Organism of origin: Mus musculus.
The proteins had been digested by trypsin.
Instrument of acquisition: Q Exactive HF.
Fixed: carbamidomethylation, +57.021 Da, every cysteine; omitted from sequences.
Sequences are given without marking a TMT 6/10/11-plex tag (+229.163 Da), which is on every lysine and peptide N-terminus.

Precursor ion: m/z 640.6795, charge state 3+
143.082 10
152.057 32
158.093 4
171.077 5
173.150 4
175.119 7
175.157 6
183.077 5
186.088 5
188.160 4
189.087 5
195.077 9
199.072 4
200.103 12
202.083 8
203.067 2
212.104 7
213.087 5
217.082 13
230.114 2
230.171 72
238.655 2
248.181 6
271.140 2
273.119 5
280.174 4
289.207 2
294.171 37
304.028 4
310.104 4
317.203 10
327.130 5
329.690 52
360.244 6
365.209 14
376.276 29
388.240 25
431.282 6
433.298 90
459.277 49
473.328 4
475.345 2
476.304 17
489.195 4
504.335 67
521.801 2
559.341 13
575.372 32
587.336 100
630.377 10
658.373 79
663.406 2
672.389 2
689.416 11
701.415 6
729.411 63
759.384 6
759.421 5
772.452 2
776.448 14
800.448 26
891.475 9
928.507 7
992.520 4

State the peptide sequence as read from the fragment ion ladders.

The neutral mass is 1919.017 Da for the 3+ precursor at m/z 640.6795.

The y series is read from the C-terminus and starts from water plus a proton (19.018):
y1 376.276: +357.258 = K(+229.16)
y2 433.298: +57.022 = G
y3 504.335: +71.037 = A
y4 575.372: +71.037 = A
y5 689.416: +114.044 = N
y6 776.448: +87.032 = S
y7 891.475: +115.027 = possibly D
y8 992.520: +101.045 = T
Last y ion to MH+: 927.50 = an unassigned stretch

b series (read from the N-terminus; start 1.007, a proton):
b1 317.203: +316.196 = S with the terminal +229.16
b2 388.240: +71.037 = A
b3 459.277: +71.037 = A
b4 587.336: +128.059 = Q
b5 658.373: +71.037 = A
b6 729.411: +71.038 = A
b7 800.448: +71.037 = A
b8 928.507: +128.059 = Q

From these steps alone: SAAQAAAQT(115.027 Da)SNAAGK.

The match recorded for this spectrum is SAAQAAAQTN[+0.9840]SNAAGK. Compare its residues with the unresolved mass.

N[+0.9840] accounts for the 115.027 gap (calc. 115.027).
The whole peptide comes to 1919.011 Da, against 1919.017 measured.

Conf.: confident, 99%
Marked peaks: 143.082 int. AA; 158.093 int. NA-CO; 186.088 int. NA; 189.087 int. TN[+0.9840]-CO; 199.072 int. TN[+0.9840]-H2O; 200.103 int. AQ; 202.083 int. SN; 203.067 int. N[+0.9840]S; 212.104 int. QT-H2O; 217.082 int. TN[+0.9840]; 230.114 int. QT; 230.171 whole tag; 271.140 int. AAQ; 273.119 int. SNA; 289.207 a1; 317.203 b1; 360.244 a2; 376.276 y1; 388.240 b2; 431.282 a3; 433.298 y2; 459.277 b3; 504.335 y3; 559.341 a4; 575.372 y4; 587.336 b4; 630.377 a5; 658.373 b5; 672.389 y5-NH3; 689.416 y5; 701.415 a6; 729.411 b6; 759.421 y6-NH3; 772.452 a7; 776.448 y6; 800.448 b7; 891.475 y7; 928.507 b8; 992.520 y8